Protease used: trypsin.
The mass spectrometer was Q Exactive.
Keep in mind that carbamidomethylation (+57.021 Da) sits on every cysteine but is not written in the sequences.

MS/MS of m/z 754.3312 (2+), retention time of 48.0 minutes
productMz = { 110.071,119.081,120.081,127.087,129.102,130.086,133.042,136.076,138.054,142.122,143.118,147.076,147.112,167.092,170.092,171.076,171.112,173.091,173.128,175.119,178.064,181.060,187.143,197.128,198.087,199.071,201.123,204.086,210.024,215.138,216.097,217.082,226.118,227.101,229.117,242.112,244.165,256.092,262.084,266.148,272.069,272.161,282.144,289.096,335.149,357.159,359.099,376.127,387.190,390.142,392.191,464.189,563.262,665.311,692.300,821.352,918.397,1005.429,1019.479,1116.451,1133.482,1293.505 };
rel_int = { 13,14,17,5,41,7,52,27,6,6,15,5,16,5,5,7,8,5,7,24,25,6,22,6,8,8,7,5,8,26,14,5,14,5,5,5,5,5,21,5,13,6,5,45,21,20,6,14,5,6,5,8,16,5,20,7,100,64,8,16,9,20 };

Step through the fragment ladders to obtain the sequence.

Charge 2+ and m/z 754.3312 put the neutral mass of the precursor at 1506.648 Da.

The y ladder begins at 19.018 (water plus a proton) and is read from the C-terminus:
y1 175.119: +156.101 = R
y2 335.149: +160.030 = C(+57.02)
y3 464.189: +129.040 = E
y4 563.262: +99.073 = V
y5 692.300: +129.038 = E
y6 821.352: +129.052 = E
y7 918.397: +97.045 = P
y8 1005.429: +87.032 = S
y9 1133.482: +128.053 = Q
y10 1293.505: +160.023 = C(+57.02)
Taking the last y ion from MH+ leaves 214.15 = a gap that could be L/I + T

Result: [214.15 Da]CQSPEEVECR, incomplete where a mass is shown.

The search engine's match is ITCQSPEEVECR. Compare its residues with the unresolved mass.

214.15 Da is IT, whose residues add up to 214.132.
The whole peptide comes to 1506.644 Da, against 1506.648 measured.

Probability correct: 0.99
Fragment assignments: y1 at 175.119; y2 at 335.149; y3 at 464.189; y4 at 563.262; y5 at 692.300; y6 at 821.352; y7 at 918.397; y8 at 1005.429; y9 at 1133.482; y10 at 1293.505; b2 at 215.138; y9-NH3 at 1116.451; b2-H2O at 197.128; b3-H2O at 357.159; a2 at 187.143; int(QS-H2O) at 198.087; int(EV-CO) at 201.123; int(QS) at 216.097; int(PE) at 227.101; int(EV) at 229.117; int(TC) at 262.084; int(CQ) at 289.096; int(CQS) at 376.127; int(TCQ) at 390.142; imm C(cam) at 133.042